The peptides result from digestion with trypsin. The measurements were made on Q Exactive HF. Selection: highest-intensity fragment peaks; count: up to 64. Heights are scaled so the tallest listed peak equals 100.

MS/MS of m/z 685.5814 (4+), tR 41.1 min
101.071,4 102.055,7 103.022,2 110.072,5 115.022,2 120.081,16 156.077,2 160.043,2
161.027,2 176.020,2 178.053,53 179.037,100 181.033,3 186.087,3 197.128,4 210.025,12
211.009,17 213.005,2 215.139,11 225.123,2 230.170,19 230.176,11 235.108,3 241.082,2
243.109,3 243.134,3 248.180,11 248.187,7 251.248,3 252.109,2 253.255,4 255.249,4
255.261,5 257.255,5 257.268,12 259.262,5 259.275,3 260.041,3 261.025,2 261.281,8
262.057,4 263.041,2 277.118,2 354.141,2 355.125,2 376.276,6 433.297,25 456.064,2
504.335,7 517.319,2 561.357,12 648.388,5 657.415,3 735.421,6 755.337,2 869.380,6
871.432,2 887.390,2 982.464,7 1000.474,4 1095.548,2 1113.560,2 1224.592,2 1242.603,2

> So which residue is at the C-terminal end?
Residue: lysine (K).

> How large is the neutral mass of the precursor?
It comes to 2738.296 Da, via (m/z − 1.00728) × 4.

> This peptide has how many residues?
23 residues.

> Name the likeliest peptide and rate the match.
EIETYHNLLEGGQEDFESSGAGK(+229.16)
P(correct): 99%

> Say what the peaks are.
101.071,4[imm(Q)] 102.055,7[a(1)] 103.022,2[unknown] 110.072,5[imm(H)] 115.022,2[unknown] 120.081,16[imm(F)] 156.077,2[unknown] 160.043,2[unknown]
161.027,2[unknown] 176.020,2[unknown] 178.053,53[unknown] 179.037,100[unknown] 181.033,3[unknown] 186.087,3[int. GAG] 197.128,4[unknown] 210.025,12[unknown]
211.009,17[unknown] 213.005,2[unknown] 215.139,11[a(2)] 225.123,2[b(2)-H2O] 230.170,19[intact tag] 230.176,11[unknown] 235.108,3[unknown] 241.082,2[unknown]
243.109,3[int. GGQ] 243.134,3[b(2)] 248.180,11[unknown] 248.187,7[unknown] 251.248,3[unknown] 252.109,2[unknown] 253.255,4[unknown] 255.249,4[unknown]
255.261,5[unknown] 257.255,5[unknown] 257.268,12[unknown] 259.262,5[unknown] 259.275,3[unknown] 260.041,3[unknown] 261.025,2[unknown] 261.281,8[unknown]
262.057,4[unknown] 263.041,2[unknown] 277.118,2[unknown] 354.141,2[unknown] 355.125,2[unknown] 376.276,6[y(1)] 433.297,25[y(2)] 456.064,2[unknown]
504.335,7[y(3)] 517.319,2[unknown] 561.357,12[y(4)] 648.388,5[y(5)] 657.415,3[unknown] 735.421,6[y(6)] 755.337,2[b(6)-H2O] 869.380,6[b(7)-H2O]
871.432,2[unknown] 887.390,2[b(7)] 982.464,7[b(8)-H2O] 1000.474,4[b(8)] 1095.548,2[b(9)-H2O] 1113.560,2[b(9)] 1224.592,2[b(10)-H2O] 1242.603,2[b(10)]

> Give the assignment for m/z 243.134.
m/z 243.134 is labelled b(2), which refers to the first 2 residues (EI), charge 1+.

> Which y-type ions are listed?
y1, y2, y3, y4, y5 and y6.